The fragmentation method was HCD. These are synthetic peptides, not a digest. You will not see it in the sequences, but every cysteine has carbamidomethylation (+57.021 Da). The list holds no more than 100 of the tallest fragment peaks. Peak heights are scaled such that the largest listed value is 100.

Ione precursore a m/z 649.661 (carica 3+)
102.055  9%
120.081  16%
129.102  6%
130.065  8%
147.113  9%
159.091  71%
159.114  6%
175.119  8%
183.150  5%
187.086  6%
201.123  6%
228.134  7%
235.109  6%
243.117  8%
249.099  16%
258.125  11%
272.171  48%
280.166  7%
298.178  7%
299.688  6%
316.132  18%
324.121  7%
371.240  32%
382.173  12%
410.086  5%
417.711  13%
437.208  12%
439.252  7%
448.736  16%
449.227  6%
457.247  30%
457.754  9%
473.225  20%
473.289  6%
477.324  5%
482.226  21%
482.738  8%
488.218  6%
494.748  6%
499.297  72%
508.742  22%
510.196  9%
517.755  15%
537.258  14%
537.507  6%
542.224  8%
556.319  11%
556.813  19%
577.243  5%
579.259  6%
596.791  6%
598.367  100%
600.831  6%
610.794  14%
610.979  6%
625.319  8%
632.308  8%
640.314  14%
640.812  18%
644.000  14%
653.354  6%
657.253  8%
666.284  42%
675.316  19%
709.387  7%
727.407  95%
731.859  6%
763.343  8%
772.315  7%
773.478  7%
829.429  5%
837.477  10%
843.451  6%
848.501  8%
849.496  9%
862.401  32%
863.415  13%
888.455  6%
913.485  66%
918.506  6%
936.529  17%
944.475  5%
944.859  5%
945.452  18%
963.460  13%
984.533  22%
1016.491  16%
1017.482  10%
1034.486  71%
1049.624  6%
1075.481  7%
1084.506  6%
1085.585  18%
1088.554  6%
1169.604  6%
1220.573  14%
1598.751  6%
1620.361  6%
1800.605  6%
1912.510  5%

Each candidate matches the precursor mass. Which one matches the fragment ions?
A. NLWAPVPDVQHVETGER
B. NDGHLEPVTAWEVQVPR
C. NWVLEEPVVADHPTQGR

Select B (NDGHLEPVTAWEVQVPR). Compare the matched b and y ions: 3 for A, 22 for B and 1 for C.

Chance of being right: 99%
Explained peaks: E immonium (102.06), W immonium (159.09), y1 (175.12), internal VT (201.12), internal VQ (228.13), internal AW (258.13), y2 (272.17), internal PVT-18 (280.17), internal PVT (298.18), y5^2+ (299.69), internal WE (316.13), y3 (371.24), b7^2+ (382.17), internal LEPV (439.25), y7-17^2+ (448.74), y7^2+ (457.25), b9-18^2+ (473.23), b9^2+ (482.23), internal TAWE (488.22), y4 (499.30), b10-18^2+ (508.74), b10^2+ (517.76), y5 (598.37), b11^2+ (610.79), b6 (666.28), b12^2+ (675.32), y6-18 (709.39), y6 (727.41), b7 (763.34), b8 (862.40), y7 (913.49), b9-18 (945.45), b9 (963.46), y8 (984.53), b10-18 (1016.49), b10-17 (1017.48), b10 (1034.49), y9 (1085.59), b11 (1220.57)